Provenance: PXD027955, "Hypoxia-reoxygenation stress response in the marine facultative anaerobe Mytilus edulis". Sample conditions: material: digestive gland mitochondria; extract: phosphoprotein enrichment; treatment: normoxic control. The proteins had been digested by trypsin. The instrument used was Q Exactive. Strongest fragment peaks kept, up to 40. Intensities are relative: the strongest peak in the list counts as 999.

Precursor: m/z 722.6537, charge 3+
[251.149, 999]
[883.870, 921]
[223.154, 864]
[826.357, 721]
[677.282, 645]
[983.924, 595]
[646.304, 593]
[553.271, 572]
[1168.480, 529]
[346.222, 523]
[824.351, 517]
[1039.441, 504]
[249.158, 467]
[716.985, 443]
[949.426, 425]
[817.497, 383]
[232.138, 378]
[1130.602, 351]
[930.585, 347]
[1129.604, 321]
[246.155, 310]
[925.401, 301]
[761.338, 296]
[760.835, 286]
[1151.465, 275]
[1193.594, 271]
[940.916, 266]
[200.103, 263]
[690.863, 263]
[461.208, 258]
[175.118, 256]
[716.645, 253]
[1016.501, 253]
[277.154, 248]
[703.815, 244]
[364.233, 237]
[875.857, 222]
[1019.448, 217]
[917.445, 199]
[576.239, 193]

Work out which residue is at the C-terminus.
It is arginine (R).

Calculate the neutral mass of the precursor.
Multiplying (m/z − 1.00728) by 3 gives a neutral mass of 2164.939 Da.

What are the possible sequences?
1. QASLDMNDADRPYGEQEAR - almost certain, 99%

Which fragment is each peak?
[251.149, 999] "unknown"
[883.870, 921] "y15++"
[223.154, 864] "unknown"
[826.357, 721] "y14++"
[677.282, 645] "unknown"
[983.924, 595] "y17++"
[646.304, 593] "y11++"
[553.271, 572] "y9++"
[1168.480, 529] "unknown"
[346.222, 523] "unknown"
[824.351, 517] "unknown"
[1039.441, 504] "unknown"
[249.158, 467] "unknown"
[716.985, 443] "prec-NH3+++"
[949.426, 425] "y8"
[817.497, 383] "unknown"
[232.138, 378] "unknown"
[1130.602, 351] "unknown"
[930.585, 347] "unknown"
[1129.604, 321] "unknown"
[246.155, 310] "y2"
[925.401, 301] "unknown"
[761.338, 296] "y13++ isotope"
[760.835, 286] "y13++"
[1151.465, 275] "unknown"
[1193.594, 271] "unknown"
[940.916, 266] "unknown"
[200.103, 263] "b2"
[690.863, 263] "unknown"
[461.208, 258] "unknown"
[175.118, 256] "y1"
[716.645, 253] "prec-H2O+++"
[1016.501, 253] "unknown"
[277.154, 248] "unknown"
[703.815, 244] "y12++"
[364.233, 237] "unknown"
[875.857, 222] "unknown"
[1019.448, 217] "y18++"
[917.445, 199] "unknown"
[576.239, 193] "unknown"